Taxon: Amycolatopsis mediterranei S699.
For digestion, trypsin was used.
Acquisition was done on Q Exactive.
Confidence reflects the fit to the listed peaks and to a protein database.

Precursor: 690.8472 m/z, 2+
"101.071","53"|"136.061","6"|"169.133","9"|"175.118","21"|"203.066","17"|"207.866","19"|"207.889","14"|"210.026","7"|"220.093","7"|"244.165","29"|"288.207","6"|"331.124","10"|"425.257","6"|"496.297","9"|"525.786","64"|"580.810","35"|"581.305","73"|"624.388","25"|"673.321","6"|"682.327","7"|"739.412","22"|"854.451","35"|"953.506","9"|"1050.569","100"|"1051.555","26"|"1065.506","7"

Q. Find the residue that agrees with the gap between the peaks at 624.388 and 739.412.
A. The peaks are 115.024 apart, matching aspartate (D) with residue mass 115.027.

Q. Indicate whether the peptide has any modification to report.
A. Negative.

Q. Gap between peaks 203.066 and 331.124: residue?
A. A residue mass of 128.059, that of glutamine (Q), matches the observed gap of 128.058.

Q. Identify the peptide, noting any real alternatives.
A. SDQPVDDKAHIR (secure, 99%)

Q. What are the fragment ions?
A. y1 at 175.12 | y2 at 288.21 | y3 at 425.26 | y4 at 496.30 | y5 at 624.39 | y6 at 739.41 | y7 at 854.45 | y8 at 953.51 | y9 at 1050.57 | y9^2 at 525.79 | b2 at 203.07 | b3 at 331.12 | y10-H2O^2 at 580.81 | y10-NH3^2 at 581.31 | p-NH3^2 at 682.33 | Q immonium at 101.07

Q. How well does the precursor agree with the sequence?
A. Compared with the calculated m/z (690.8469), the error amounts to +0.4 ppm.